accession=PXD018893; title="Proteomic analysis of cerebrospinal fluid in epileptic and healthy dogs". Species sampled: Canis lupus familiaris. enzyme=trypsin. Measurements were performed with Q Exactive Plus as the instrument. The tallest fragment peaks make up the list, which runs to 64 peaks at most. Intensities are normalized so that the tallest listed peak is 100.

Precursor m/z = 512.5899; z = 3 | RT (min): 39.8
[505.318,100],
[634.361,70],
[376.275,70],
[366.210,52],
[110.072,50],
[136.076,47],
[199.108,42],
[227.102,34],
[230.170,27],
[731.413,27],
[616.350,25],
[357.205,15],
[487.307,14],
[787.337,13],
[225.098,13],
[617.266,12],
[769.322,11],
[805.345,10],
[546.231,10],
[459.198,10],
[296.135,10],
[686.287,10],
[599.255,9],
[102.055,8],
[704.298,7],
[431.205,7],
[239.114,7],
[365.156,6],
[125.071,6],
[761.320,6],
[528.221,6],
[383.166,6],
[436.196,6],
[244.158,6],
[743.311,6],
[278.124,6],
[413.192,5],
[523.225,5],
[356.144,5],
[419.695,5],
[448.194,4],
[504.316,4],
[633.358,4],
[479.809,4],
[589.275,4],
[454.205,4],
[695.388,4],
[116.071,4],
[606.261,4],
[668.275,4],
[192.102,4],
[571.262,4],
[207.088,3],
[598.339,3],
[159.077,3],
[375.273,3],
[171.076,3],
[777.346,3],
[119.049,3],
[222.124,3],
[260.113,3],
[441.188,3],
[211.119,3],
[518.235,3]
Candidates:
#1 YGTHSASTPEEK(tmt) | 0.99
PTMs: a TMT 6/10/11-plex tag on K12 | Formula: C63[13C]4H103N16[15N]O24 | Monoisotopic mass: 1534.7466 Da | Mass error: +0.8 ppm | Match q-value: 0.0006 | Order not fixed by the main ion series: Y1-H4
Interpreted peaks:
| m/z | ion |
|---|---|
| 376.28 | y1 |
| 505.32 | y2 |
| 634.36 | y3 |
| 731.41 | y4 |
| 366.21 | y4^2+ |
| 459.20 | b4 |
| 546.23 | b5 |
| 617.27 | b6 |
| 704.30 | b7 |
| 805.35 | b8 |
| 487.31 | y2-H2O |
| 244.16 | y2-H2O^2+ |
| 616.35 | y3-H2O |
| 357.21 | y4-H2O^2+ |
| 441.19 | b4-H2O |
| 528.22 | b5-H2O |
| 599.26 | b6-H2O |
| 686.29 | b7-H2O |
| 787.34 | b8-H2O |
| 431.21 | a4 |
| 518.24 | a5 |
| 589.28 | a6 |
| 159.08 | int GT |
| 199.11 | int TP |
| 207.09 | int HS-H2O |
| 211.12 | int TH-CO |
| 225.10 | int HS |
| 227.10 | int PE |
| 239.11 | int TH |
| 278.12 | int GTH-H2O |
| 296.14 | int GTH |
| 356.14 | int PEE |
| 383.17 | int GTHS |
| 102.06 | immonium E |
| 110.07 | immonium H |
| 136.08 | immonium Y |
| 230.17 | tag ion |